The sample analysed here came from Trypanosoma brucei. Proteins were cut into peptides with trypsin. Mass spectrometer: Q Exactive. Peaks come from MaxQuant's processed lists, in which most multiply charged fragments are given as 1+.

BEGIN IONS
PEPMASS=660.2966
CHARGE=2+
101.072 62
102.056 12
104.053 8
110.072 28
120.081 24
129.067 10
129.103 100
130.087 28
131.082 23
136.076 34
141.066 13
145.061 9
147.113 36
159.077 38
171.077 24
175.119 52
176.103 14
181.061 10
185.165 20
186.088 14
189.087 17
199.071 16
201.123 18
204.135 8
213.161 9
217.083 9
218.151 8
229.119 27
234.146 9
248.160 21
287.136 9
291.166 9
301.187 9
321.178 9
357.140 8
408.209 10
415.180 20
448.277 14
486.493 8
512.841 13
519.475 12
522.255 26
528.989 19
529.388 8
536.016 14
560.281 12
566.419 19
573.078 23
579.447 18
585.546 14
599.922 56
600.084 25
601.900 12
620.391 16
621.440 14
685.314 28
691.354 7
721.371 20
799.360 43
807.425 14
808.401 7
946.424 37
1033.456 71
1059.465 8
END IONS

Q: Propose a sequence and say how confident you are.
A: TGQSFNYNSSSK
Certainty: 99%

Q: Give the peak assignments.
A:
101.07  imm Q
120.08  imm F
129.10  y1-H2O
130.09  y1-NH3
131.08  a2
136.08  imm Y
141.07  b2-H2O
147.11  y1
159.08  b2
234.15  y2
287.14  b3
321.18  y3
357.14  b4-NH3
408.21  y4
522.26  y5
685.31  y6
799.36  y7
946.42  y8
1033.46  y9

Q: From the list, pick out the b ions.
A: b2 and b3.